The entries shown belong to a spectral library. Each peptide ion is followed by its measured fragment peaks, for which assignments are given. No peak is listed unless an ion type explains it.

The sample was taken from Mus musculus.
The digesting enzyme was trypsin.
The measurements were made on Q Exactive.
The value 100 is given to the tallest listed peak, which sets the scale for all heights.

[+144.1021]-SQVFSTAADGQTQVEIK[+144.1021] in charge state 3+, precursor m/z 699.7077
101.071	8	immonium Q
120.081	16	immonium F
143.081	4	int AA
145.109	19	whole tag
173.056	5	int DG
173.092	3	int TA
186.087	8	int GQ
187.071	7	int AD
212.103	8	int QT-18
230.113	23	int QT
232.141	6	b_1
258.108	7	int AAD
269.125	6	int GQT-18
287.135	4	int GQT
291.215	100	y_1
301.114	6	int DGQ
311.170	4	int TQV-18
329.182	5	int TQV
339.166	3	int QVE-18
342.188	5	b_2-18
357.176	3	int QVE
360.200	41	b_2
371.732	5	y_5-18^2
404.299	71	y_2
431.273	18	a_3
459.268	91	b_3
515.331	38	y_3-18
533.342	56	y_3
578.341	12	a_4
606.337	52	b_4
632.410	55	y_4
675.359	24	b_5-18
693.370	19	b_5
742.459	5	y_5-18
743.443	17	y_5-17
760.471	13	y_5
776.406	43	b_6-18
794.417	15	b_6
847.443	26	b_7-18
861.517	24	y_6
865.454	16	b_7
936.492	13	b_8
1046.593	4	y_8
1051.519	15	b_9
1108.532	5	b_10
1161.631	4	y_9
Estimated confidence: 99%